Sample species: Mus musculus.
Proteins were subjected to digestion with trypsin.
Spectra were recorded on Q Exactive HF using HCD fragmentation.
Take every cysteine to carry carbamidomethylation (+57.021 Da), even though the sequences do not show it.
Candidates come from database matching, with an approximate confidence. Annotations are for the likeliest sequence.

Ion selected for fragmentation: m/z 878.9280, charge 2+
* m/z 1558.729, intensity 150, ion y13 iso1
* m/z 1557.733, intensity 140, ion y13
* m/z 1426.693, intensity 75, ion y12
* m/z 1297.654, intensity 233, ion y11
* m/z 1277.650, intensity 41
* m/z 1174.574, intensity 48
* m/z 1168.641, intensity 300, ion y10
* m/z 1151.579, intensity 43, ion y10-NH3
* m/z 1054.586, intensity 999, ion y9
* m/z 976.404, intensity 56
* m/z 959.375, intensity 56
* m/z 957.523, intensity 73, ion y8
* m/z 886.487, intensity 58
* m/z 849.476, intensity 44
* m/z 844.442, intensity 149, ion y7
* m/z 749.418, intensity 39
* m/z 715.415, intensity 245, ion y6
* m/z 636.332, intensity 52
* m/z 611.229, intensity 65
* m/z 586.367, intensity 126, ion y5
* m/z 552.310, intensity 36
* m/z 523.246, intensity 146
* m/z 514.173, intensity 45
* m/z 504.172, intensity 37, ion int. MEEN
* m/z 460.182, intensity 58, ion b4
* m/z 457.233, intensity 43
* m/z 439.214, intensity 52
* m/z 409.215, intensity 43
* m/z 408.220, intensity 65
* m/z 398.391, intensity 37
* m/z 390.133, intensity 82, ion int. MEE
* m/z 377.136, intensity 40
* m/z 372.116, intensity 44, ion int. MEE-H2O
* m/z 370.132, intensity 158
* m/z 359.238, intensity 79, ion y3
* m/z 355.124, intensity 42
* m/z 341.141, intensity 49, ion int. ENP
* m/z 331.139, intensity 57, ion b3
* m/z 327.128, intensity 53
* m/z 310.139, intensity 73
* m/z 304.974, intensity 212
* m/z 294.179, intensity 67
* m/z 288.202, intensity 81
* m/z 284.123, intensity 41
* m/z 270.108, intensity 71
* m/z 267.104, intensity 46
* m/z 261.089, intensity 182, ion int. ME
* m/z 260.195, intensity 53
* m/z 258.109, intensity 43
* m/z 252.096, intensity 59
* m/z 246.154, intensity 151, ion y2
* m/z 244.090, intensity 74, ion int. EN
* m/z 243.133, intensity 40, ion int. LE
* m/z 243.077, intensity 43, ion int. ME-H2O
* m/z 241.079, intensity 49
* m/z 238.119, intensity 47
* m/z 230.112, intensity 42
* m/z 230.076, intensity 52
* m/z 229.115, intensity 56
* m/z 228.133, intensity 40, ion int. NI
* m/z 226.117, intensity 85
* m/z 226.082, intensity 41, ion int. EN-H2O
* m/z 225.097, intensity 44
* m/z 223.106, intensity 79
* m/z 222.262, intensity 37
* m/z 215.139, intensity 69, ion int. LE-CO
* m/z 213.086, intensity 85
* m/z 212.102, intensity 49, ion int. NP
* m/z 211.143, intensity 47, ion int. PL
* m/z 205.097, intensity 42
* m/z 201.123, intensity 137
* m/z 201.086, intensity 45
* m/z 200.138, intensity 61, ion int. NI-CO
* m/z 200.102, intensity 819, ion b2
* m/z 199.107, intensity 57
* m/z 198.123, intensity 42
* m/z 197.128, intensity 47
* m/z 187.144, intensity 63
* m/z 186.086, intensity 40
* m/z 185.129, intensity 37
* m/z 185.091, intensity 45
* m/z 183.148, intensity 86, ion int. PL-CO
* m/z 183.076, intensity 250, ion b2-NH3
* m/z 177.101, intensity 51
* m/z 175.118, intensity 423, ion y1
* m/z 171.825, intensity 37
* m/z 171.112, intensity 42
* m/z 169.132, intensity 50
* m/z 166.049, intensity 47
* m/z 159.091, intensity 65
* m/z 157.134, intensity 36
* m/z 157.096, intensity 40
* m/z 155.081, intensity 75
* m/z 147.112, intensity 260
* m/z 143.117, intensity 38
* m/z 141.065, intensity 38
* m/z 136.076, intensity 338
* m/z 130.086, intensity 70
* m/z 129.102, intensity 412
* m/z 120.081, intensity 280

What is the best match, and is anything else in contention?
AQMEENPLEENILAR (99%)